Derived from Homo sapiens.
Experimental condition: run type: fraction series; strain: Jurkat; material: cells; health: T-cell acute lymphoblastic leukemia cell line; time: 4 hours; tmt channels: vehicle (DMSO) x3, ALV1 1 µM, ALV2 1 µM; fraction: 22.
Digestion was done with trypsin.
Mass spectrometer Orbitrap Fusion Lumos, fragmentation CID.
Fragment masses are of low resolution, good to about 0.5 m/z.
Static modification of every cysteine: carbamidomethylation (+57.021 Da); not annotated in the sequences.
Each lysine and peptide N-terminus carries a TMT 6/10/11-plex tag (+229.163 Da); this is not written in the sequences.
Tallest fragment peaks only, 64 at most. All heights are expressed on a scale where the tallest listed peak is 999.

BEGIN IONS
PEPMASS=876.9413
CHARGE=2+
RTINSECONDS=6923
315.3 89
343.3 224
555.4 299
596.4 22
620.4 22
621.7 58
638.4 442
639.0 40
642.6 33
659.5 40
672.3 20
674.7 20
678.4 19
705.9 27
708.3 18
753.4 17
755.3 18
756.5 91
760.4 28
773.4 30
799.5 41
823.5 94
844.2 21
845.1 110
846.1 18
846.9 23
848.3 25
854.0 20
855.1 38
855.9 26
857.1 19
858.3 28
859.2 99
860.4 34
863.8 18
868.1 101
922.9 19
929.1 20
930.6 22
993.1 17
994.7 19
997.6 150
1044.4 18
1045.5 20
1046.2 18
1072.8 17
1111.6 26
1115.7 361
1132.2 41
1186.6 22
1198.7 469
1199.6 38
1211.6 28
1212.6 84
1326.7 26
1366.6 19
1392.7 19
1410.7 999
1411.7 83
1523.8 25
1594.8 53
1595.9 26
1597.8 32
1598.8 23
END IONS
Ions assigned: 315.3 (a1), 343.3 (b1), 555.4 (b3), 620.4 (y6-H2O), 638.4 (y6), 642.6 (b4), 705.9 (y13++), 756.5 (b5), 868.1 (precursor-H2O++), 997.6 (y9), 1111.6 (y10), 1115.7 (b8), 1186.6 (b9), 1198.7 (y11), 1199.6 (y11 M+1), 1392.7 (y13-H2O), 1410.7 (y13), 1411.7 (y13 M+1)
Best candidate: IPDSNPFDATAGYR
Certainty: 99%
Alternatives: none found
Modified residues: only the fixed ones
Chemical formula: C75[13C]4H118N19[15N]O25
Theoretical neutral mass: 1751.8682 Da
Mass error: -0.1 ppm
Cleavages seen: 6 of 13
From protein: Rab11 family-interacting protein 2 (RAB11FIP2, Q7L804)
Taxon: Homo sapiens
Measured neutral mass: 1751.868 Da
Order taken from the database: P2-D3, P6-D8, T10-R14